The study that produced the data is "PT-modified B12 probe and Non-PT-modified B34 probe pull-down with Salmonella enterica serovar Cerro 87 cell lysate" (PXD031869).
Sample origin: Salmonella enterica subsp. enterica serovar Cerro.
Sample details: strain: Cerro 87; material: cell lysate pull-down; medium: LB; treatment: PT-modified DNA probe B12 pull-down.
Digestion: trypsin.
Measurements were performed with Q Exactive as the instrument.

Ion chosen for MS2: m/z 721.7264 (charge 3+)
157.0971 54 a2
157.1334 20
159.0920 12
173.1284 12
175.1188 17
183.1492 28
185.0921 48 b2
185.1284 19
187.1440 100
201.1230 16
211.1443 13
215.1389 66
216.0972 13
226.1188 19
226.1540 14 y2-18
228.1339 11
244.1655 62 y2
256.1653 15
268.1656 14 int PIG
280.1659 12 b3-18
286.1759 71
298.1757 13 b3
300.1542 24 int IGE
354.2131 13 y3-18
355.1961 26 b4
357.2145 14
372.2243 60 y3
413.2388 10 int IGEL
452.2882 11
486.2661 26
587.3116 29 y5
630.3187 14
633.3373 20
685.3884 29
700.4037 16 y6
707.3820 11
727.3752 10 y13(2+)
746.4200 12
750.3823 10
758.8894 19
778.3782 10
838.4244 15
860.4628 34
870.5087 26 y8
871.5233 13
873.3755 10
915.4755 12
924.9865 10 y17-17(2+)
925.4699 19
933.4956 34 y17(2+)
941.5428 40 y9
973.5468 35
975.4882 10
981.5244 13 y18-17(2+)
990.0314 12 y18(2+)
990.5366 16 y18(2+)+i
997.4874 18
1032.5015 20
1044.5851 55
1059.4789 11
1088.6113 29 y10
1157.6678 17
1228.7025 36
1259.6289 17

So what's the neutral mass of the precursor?
Result 2162.157 Da; calc: (m/z − 1.00728) × 3.

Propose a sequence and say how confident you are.
SPIGELINNHFAGLISQQPK
Confidence: 99%
Other contenders: nothing close

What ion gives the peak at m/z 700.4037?
The ion y6 gives the peak at m/z 700.4037; it corresponds to the last 6 residues (ISQQPK), charge 1+.